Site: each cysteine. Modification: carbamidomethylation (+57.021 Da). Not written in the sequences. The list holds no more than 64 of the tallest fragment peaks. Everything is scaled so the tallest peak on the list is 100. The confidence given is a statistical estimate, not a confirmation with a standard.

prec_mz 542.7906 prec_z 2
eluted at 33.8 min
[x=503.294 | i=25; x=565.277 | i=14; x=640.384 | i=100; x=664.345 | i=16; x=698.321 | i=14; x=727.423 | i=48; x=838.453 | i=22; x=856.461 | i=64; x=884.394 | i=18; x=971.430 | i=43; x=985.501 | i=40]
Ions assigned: y5 640.384 | y6 727.423 | y7 856.461 | y8 985.501 | y7-18 838.453
Peptide candidates: {"VEESPPWLK": "firm"}
PTMs: none
Chemical formula: C51H77N11O15
Calculated monoisotopic mass: 1083.5601 Da
Share of listed intensity explained: 68%
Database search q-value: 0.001
Species: Arabidopsis thaliana
Order not shown by the fragments: P5-K9

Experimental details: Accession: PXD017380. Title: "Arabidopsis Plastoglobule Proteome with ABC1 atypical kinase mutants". The sample is from Arabidopsis thaliana. Sample conditions: strain: Col-0; time: 2.5 weeks growth; medium: soil, 16 hour photoperiod. The protease used was trypsin. Instrument | Q Exactive.